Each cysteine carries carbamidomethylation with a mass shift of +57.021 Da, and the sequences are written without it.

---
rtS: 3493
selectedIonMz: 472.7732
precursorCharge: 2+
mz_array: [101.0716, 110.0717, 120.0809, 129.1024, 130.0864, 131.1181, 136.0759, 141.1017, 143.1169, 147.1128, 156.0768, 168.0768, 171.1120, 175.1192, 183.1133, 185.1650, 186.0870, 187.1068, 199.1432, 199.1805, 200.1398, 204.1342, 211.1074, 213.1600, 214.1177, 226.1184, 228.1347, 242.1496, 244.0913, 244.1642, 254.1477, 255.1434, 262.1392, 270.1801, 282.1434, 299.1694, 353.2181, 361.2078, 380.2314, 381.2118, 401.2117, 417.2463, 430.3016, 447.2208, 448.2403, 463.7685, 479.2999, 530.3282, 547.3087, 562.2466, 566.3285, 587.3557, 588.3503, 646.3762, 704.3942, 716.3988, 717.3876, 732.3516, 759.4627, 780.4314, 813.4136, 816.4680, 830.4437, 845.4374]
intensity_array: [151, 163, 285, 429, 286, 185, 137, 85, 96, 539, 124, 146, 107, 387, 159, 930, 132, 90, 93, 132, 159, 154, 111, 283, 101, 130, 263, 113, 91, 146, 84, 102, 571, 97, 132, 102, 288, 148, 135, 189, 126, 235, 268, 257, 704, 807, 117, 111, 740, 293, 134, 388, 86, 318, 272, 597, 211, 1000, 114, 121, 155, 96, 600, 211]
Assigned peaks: 147.1128: y1, 262.1392: y2, 361.2078: y3, 448.2403: y4, 547.3087: y5, 646.3762: y6, 759.4627: y7, 380.2314: y7++, 186.0870: b2, 299.1694: b3, 129.1024: y1-H2O, 130.0864: y1-NH3, 168.0768: b2-H2O, 282.1434: b3-NH3, 381.2118: b4-NH3, 479.2999: b5-H2O, 566.3285: b6-H2O, 780.4314: b8-H2O, 101.0716: a1, 463.7685: precursor-H2O++
Putative peptide: QGLVVSVDK, near certain
PTMs: none | Bond coverage: 7 of 8 | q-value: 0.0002 | Precursor neutral mass: 943.532 Da | Order not shown by the fragments: Q1-G2
Probable second peptide in the scan: VLGIDGGEGK, charge 2, m/z 472.76; its peaks: 204.1342: y2, 213.1600: b2, 270.1801: b3, 447.2208: y5, 562.2466: y6, 732.3516: y8, 845.4374: y9

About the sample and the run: The sample was digested using trypsin. Ions fragmented via HCD.